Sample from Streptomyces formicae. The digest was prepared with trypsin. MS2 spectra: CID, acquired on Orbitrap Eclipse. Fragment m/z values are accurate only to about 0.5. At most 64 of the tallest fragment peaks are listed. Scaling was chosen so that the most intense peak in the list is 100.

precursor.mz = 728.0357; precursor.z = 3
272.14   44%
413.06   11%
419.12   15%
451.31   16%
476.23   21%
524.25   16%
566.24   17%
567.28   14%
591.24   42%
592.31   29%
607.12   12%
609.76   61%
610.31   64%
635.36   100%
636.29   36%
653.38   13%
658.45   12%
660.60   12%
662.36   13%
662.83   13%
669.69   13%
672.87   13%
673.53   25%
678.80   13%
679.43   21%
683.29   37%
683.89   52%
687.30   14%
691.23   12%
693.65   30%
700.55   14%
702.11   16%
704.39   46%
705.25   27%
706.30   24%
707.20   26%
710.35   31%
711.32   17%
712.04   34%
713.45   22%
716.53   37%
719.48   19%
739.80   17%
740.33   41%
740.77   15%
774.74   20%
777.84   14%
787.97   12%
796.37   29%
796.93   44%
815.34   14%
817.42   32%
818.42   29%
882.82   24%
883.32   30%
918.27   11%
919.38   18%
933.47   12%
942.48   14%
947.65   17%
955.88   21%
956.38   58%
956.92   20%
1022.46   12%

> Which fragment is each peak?
- 272.14: y2 +PR
- 419.12: y3 +F
- 476.23: y4 +G
- 591.24: y5 +D
- 704.39: y6 +L
- 817.42: y7 +L
- 635.36: b3 +(+304.21)-MAQ
- 609.76: b9 2+
- 683.29: b10 2+ +F
- 740.33: b11 2+ +L
- 796.37: b12 2+ +L
- 956.38: b15 2+ +DGF
- 687.30: y6-NH3
- 636.29: b3 isotope
- 705.25: y6 isotope

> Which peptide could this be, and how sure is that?
(+304.21)-MAQPDAENGFLLDGFPR (confidence 0.98)

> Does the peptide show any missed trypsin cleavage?
None were missed.

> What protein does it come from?
Adenylate kinase (adk, A0A291QEC6), residues 72 to 88.

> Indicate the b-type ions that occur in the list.
b3, b9, b10, b11, b12 and b15.